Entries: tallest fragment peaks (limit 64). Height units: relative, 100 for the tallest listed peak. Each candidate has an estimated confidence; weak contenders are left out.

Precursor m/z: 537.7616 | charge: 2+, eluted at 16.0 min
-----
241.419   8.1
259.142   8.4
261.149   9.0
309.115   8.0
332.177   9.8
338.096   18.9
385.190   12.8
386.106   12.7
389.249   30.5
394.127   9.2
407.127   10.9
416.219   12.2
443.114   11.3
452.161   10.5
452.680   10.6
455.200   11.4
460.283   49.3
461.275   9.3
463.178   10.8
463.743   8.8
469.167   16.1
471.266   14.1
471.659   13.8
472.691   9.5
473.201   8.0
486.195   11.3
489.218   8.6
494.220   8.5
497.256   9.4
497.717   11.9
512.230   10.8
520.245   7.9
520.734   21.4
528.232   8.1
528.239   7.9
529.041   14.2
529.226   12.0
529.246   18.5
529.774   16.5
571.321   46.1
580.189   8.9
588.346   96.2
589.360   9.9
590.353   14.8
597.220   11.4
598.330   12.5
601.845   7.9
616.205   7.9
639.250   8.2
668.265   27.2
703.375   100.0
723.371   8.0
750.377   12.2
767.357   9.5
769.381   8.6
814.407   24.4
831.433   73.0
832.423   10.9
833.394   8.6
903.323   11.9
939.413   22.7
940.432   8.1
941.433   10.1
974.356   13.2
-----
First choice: ENQDQALTR - almost certain
Precursor mass error: -1.4 ppm
Share of listed intensity explained: 49%
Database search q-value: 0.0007
Observed mass: 1073.509 Da
Residues whose order the peaks leave open: E1-N2, L7-R9
Interpreted peaks: 259.142 -> y2-NH3+; 389.249 -> y3+; 416.219 -> y7++; 460.283 -> y4+; 469.167 -> b4-H2O+; 486.195 -> NQDQ internal; 529.246 -> precursor-NH3++; 571.321 -> y5-NH3+; 588.346 -> y5+; 597.220 -> b5-H2O+; 668.265 -> b6-H2O+; 703.375 -> y6+; 814.407 -> y7-NH3+; 831.433 -> y7+

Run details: The analysed material came from Candidatus Lokiarchaeum ossiferum. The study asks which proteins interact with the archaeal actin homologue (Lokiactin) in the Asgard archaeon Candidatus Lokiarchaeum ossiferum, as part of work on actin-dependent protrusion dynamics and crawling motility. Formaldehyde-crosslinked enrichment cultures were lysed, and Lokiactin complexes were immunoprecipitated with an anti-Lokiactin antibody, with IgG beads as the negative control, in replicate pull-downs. Sample details: material: formaldehyde-crosslinked cell lysate; treatment: anti-Lokiactin antibody pull-down; extract: immunoprecipitation, on-bead digest. Protease used: trypsin. Instrument for these spectra: timsTOF HT.